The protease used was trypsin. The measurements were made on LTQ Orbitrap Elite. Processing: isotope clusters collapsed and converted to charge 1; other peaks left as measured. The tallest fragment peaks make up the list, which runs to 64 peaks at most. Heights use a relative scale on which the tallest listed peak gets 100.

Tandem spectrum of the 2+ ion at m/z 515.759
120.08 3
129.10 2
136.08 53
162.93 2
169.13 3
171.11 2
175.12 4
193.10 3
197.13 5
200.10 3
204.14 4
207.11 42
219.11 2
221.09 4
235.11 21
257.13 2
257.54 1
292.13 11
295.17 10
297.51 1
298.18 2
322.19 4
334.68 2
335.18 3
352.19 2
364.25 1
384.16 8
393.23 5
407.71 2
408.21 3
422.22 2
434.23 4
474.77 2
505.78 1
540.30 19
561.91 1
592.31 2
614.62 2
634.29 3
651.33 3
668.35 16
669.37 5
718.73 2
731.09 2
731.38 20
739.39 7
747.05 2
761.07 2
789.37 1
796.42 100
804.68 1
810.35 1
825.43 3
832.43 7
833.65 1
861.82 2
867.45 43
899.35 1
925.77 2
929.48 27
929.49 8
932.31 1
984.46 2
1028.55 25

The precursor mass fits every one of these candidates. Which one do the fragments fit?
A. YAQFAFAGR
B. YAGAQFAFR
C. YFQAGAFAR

The answer is B, YAGAQFAFR.

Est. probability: 0.99
Peak annotations: immonium F at 120.08; immonium Y at 136.08; y1 at 175.12; int. AQ at 200.10; a2 at 207.11; int. FA at 219.11; b2 at 235.11; int. GAQ at 257.13; b3 at 292.13; y2 at 322.19; y5++ at 334.68; y3 at 393.23; y8++ at 434.23; y4 at 540.30; y5-NH3 at 651.33; y5 at 668.35; y6 at 739.39; y7 at 796.42; y8 at 867.45